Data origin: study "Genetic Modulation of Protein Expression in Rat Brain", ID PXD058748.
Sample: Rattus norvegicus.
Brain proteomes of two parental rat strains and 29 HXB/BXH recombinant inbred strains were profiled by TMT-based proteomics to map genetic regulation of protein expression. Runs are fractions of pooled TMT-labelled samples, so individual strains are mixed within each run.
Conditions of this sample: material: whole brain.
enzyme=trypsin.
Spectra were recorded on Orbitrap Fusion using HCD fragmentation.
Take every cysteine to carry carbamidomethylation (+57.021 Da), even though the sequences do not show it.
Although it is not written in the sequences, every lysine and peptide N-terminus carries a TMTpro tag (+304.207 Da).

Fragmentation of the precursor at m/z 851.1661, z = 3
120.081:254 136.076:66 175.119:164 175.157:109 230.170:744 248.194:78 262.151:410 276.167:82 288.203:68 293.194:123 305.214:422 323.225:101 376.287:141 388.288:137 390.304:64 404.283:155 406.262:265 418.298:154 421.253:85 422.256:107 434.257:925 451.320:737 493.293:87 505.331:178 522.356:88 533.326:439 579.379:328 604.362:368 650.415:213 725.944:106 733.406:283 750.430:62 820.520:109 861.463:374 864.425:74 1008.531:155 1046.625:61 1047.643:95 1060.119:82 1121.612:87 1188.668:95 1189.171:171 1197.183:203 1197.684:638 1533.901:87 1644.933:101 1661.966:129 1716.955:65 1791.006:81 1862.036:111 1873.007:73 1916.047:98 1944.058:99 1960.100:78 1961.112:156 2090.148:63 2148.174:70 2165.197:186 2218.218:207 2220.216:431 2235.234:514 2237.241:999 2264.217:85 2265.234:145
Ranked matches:
1. EVAEQFLNIRGGLGLAGAK, almost certain
Modified residues: only the fixed ones | Molecular formula: C102[13C]14H193N27[15N]4O32 | Calculated mass: 2550.4779 Da | Mass error: -0.6 ppm | Matched intensity: 40% | Backbone bonds with an ion: 13 of 18 | Species: Rattus norvegicus | Residues whose order the peaks leave open: N8-R10, G11-L13, G14-L15
Peak identities: y1 451.32; y2 522.36; y3 579.38; y4 650.42; y6 820.52; y9 1047.64; b1 434.26; b2 533.33; b3 604.36; b4 733.41; b5 861.46; b6 1008.53; b7 1121.61; a1 406.26; a2 505.33; F immonium 120.08; intact tag 305.21